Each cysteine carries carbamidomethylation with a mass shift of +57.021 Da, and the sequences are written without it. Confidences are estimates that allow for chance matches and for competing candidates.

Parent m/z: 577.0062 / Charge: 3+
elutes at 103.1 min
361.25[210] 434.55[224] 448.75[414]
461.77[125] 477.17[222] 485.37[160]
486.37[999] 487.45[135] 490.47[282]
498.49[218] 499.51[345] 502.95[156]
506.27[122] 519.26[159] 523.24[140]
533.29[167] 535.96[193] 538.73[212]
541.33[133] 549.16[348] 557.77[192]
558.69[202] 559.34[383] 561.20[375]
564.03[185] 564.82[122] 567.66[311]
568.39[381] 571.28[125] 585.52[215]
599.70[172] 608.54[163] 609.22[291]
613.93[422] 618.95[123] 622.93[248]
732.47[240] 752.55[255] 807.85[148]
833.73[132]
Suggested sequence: PEAKPLIFTFVPTLR (confidence 65%)
Precursor neutral mass: 1727.997 Da
Matched peaks: 486.37 is y4, 448.75 is b8^2, 499.51 is b9^2, 732.47 is y6, 585.52 is y5, 523.24 is b5, 487.45 is y4 13C, 833.73 is y7, 571.28 is precursor-H2O^3, 506.27 is b5-NH3

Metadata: This one is from Mus musculus. Sample details: material: heart; extract: phosphopeptide enrichment (Fe-IMAC); method: LTQ Orbitrap Velos, CID ion trap MS/MS. enzyme=trypsin. Fragmentation was done with CID. Fragment m/z values are accurate only to about 0.5.